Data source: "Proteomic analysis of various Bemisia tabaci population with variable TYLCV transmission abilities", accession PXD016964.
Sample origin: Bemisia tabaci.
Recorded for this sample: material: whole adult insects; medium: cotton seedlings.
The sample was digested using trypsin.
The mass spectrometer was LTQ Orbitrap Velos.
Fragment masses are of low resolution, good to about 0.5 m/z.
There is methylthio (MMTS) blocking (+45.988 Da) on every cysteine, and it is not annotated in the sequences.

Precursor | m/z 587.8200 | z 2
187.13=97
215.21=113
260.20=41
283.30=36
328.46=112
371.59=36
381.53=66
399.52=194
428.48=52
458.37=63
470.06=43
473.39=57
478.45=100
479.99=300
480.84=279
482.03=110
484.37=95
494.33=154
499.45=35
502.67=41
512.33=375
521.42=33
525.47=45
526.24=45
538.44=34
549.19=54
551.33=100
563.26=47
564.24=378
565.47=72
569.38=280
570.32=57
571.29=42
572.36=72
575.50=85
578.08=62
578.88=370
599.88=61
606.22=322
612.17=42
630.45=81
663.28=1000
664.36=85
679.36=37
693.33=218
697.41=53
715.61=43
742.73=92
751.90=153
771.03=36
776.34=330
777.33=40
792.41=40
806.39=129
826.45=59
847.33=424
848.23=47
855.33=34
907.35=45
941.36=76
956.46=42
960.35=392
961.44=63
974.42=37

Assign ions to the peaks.
| m/z | ion |
|---|---|
| 478.45 | y4 |
| 549.19 | y5 |
| 606.22 | y6 |
| 663.28 | y7 |
| 776.34 | y8 |
| 847.33 | y9 |
| 960.35 | y10 |
| 215.21 | b2 |
| 512.33 | b5 |
| 569.38 | b6 |
| 697.41 | b8 |
| 826.45 | b9 |
| 941.36 | b10 |
| 494.33 | b5-H2O |
| 551.33 | b6-H2O |
| 679.36 | b8-H2O |
| 187.13 | a2 |
| 484.37 | a5 |
| 578.88 | prec-H2O++ |
| 570.32 | b6 iso1 |
| 664.36 | y7 iso1 |
| 777.33 | y8 iso1 |
| 848.23 | y9 iso1 |
| 961.44 | y10 iso1 |

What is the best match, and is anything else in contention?
TLIALGGAEDSK
Posterior probability: 99%
Other candidates: none found

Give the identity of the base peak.
m/z 663.28 is identified as y7, representing the last 7 residues (GGAEDSK), charge 1+.